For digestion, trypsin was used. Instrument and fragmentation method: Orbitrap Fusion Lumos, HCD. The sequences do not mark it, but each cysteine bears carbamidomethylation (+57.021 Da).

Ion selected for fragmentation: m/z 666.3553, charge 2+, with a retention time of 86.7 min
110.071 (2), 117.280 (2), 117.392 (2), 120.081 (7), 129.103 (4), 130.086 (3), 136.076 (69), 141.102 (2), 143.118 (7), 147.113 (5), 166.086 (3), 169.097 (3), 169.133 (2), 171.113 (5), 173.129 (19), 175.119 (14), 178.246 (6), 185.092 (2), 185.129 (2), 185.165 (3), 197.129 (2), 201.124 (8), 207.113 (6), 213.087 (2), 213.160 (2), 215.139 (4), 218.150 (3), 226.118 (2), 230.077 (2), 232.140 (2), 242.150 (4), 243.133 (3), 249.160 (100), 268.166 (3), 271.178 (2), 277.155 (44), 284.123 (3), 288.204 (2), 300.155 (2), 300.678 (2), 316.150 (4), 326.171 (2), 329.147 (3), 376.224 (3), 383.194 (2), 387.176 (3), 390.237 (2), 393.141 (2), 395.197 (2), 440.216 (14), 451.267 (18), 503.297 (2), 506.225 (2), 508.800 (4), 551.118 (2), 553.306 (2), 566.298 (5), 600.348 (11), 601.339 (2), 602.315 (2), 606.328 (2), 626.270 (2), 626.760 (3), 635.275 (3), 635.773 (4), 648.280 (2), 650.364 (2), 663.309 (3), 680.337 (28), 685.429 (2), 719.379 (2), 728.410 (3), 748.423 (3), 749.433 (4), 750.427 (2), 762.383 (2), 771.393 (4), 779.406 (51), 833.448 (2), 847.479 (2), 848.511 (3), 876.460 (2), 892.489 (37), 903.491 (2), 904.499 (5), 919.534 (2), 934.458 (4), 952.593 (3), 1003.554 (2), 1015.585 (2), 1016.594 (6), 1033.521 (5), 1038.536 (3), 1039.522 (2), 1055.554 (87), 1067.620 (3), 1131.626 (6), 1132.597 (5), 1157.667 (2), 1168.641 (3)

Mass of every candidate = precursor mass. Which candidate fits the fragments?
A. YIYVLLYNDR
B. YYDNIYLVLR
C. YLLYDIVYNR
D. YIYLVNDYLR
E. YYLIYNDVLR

(D)
Tally of matched b and y ions: 7 for A, 4 for B, 7 for C, 12 for D and 8 for E.

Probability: 99%
Peak annotations: imm. Y at 136.076, y1 at 175.119, int LV-CO at 185.165, int LV at 213.160, int ND at 230.077, a2 at 249.160, y2-NH3 at 271.178, b2 at 277.155, y2 at 288.204, int VND at 329.147, int YLV at 376.224, int IYL at 390.237, int NDY at 393.141, b3 at 440.216, y3 at 451.267, int NDYL at 506.225, b4 at 553.306, y4 at 566.298, y5-NH3 at 663.309, y5 at 680.337, y6-NH3 at 762.383, y6 at 779.406, y7 at 892.489, y8-NH3 at 1038.536, y8 at 1055.554, y9 at 1168.641